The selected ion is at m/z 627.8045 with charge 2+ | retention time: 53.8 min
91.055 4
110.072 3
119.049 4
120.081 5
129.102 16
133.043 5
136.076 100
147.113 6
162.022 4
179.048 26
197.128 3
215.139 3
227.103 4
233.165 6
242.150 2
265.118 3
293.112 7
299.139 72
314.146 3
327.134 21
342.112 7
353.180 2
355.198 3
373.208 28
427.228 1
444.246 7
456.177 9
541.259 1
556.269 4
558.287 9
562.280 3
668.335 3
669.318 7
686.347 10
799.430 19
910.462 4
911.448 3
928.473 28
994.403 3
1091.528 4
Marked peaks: y1-H2O at 129.102, Imm-Y at 136.076, y1 at 147.113, int. PE at 227.103, int. IQ at 242.150, int. YE-CO at 265.118, int. YE at 293.112, a2 at 299.139, int. QNA at 314.146, b2 at 327.134, y3-H2O at 355.198, y3 at 373.208, int. IQNA at 427.228, y4 at 444.246, b3 at 456.177, y5-NH3 at 541.259, y5 at 558.287, y6-H2O at 668.335, y6-NH3 at 669.318, y6 at 686.347, y7 at 799.430, y8-H2O at 910.462, y8-NH3 at 911.448, y8 at 928.473, y9 at 1091.528
Best match: YYEIQNAPEK (99%)
Modifications: none | Precursor mass error: +1.3 ppm | Bond coverage: 8 of 9 | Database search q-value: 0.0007 | Protein's organism: Nematostella vectensis | Precursor neutral mass: 1253.594 Da | Residues the ladder does not order: P8-E9

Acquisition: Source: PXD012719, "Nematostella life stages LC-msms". The sample material stems from Nematostella vectensis. Proteolysis: trypsin. Mass spectrometer: Q Exactive. Fragmentation method: HCD.